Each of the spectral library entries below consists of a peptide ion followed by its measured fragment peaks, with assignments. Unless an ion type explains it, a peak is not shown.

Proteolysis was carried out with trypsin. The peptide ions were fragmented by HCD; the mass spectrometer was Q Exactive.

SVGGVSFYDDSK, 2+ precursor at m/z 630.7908
• 120.081   82% [Imm-F]
• 129.102   13% [y1-H2O]
• 136.076   6% [Imm-Y]
• 147.113   5% [y1]
• 159.113   100% [a2]
• 187.108   23% [b2]
• 214.118   4% [VGG internal]
• 234.145   9% [y2]
• 244.129   4% [b3]
• 283.140   5% [b4-H2O]
• 301.150   7% [b4]
• 349.171   4% [y3]
• 464.198   6% [y4]
• 627.261   8% [y5]
• 774.329   5% [y6]
• 861.361   15% [y7]
• 1074.473   16% [y10]
Probability correct: 0.99